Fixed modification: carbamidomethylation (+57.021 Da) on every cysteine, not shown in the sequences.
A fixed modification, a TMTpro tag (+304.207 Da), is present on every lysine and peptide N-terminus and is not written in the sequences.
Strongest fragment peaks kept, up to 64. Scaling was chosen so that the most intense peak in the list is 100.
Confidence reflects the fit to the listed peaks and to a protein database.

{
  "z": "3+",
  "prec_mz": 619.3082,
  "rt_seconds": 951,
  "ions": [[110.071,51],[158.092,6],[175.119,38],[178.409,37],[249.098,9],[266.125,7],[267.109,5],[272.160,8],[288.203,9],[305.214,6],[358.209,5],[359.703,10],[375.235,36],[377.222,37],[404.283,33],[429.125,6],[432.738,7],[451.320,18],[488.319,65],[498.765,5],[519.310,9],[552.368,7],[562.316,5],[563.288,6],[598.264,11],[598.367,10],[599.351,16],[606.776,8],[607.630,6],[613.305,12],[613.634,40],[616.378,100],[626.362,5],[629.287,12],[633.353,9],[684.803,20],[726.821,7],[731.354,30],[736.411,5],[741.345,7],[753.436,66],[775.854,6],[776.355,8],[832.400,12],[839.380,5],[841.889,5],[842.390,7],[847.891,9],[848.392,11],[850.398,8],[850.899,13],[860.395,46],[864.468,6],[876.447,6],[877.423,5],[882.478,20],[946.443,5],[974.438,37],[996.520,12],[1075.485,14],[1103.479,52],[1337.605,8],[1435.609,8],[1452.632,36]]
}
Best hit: VDN[Ammonia-loss]DENEHQLSLR (55%) or something else (45%)
Fragment ions:
175.12,y1 +R
288.20,y2 +L
375.24,y3 +S
488.32,y4 +L
616.38,y5 +Q
753.44,y6 +H
377.22,y6²⁺
882.48,y7 +E
996.52,y8 +N
498.77,y8²⁺
563.29,y9²⁺ +E
1337.61,y11 +N[Ammonia-loss]D
1452.63,y12 +D
726.82,y12²⁺
404.28,b1 +V
519.31,b2 +D
731.35,b4 +N[Ammonia-loss]D
860.40,b5 +E
974.44,b6 +N
1103.48,b7 +E
684.80,b9²⁺ +HQ
741.35,b10²⁺ +L
158.09,y1-NH3
358.21,y3-NH3
598.37,y5-H2O
599.35,y5-NH3
736.41,y6-NH3
864.47,y7-H2O
432.74,y7-H2O²⁺
1435.61,y12-NH3
842.39,b5-H2O
775.85,b11-H2O²⁺
776.36,b11-NH3²⁺
832.40,b12-H2O²⁺
946.44,a6
1075.49,a7
613.31,parent-H2O³⁺
613.63,parent-NH3³⁺
249.10,int(EH-H2O)
266.13,int(HQ)
267.11,int(EH)
110.07,imm(H)
305.21,tag ion

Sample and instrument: organism=Homo sapiens. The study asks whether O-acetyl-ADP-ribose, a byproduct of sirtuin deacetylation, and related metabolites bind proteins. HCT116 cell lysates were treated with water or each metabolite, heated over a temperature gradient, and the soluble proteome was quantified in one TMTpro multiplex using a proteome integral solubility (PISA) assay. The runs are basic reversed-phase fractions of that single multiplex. Recorded for this sample: strain: HCT116; material: cell lysate; extract: soluble fraction after 48-58 °C heat gradient; multiplexed treatments: water control, O-acetyl-ADP-ribose, ADP-ribose, nicotinamide, NAD, AMP (1 mM each). The protease here was trypsin. Spectra were recorded on Orbitrap Fusion Lumos using HCD fragmentation.